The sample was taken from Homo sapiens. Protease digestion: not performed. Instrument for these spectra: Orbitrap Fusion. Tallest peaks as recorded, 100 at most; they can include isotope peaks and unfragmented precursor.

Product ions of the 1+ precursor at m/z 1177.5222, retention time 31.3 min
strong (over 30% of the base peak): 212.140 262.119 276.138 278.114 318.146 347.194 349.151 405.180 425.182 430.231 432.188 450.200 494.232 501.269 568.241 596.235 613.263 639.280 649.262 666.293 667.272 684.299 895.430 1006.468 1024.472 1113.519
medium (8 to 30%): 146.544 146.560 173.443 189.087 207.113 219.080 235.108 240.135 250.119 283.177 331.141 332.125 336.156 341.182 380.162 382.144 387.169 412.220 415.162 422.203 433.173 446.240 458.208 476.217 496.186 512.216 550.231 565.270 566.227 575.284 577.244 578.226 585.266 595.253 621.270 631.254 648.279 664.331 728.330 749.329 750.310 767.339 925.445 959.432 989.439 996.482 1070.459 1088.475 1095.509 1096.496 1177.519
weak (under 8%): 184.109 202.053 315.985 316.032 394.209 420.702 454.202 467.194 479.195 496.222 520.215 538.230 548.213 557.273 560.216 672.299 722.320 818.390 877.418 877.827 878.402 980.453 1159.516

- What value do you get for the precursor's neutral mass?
  The neutral mass is 1176.515 Da, from (m/z − 1.00728) × 1.

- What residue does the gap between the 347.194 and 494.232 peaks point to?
  The gap equals 147.038 and corresponds to methionine (M) with oxidation, which has a residue mass of 147.035.

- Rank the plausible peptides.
  TSFNYAM[+15.9949]KEA
Match confidence: firm, 99%
Runners-up: -

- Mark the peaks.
  b2 (189.09), int(SFN-H2O) (331.14), b3 (336.16), y3 (347.19), int(SFN) (349.15), int(YAM[+15.9949]) (382.14), int(M[+15.9949]KE-H2O) (387.17), int(M[+15.9949]KE) (405.18), a4 (422.20), int(FNY) (425.18), y4-CH4SO (430.23), b4 (450.20), y4-H2O (476.22), y4 (494.23), int(NYAM[+15.9949]) (496.19), int(FNYA) (496.22), y5-CH4SO (501.27), int(SFNY) (512.22), y5 (565.27), a5 (585.27), b5-H2O (595.25), b5-NH3 (596.24), b5 (613.26), y6-CH4SO (664.33), b6-H2O (666.29), b6-NH3 (667.27), b6 (684.30), y6 (728.33), b7-CH4SO (767.34), b8-CH4SO (895.43), y8-CH4SO (925.45), b8 (959.43), y8 (989.44), b9-CH4SO (1024.47), b9-H2O (1070.46), b9 (1088.48), p-CH4SO (1113.52), p-H2O (1159.52), p (1177.52)

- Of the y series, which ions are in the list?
  y3, y4, y5, y6 and y8.

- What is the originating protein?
  NAD(P)H dehydrogenase [quinone] 1 (NQO1, P15559), residues 16 to 25.

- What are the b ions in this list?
  b2, b3, b4, b5, b6, b8 and b9.

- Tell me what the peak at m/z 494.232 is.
  The peak at m/z 494.232 is the ion y4, which here means the last 4 residues (MKEA), charge 1+.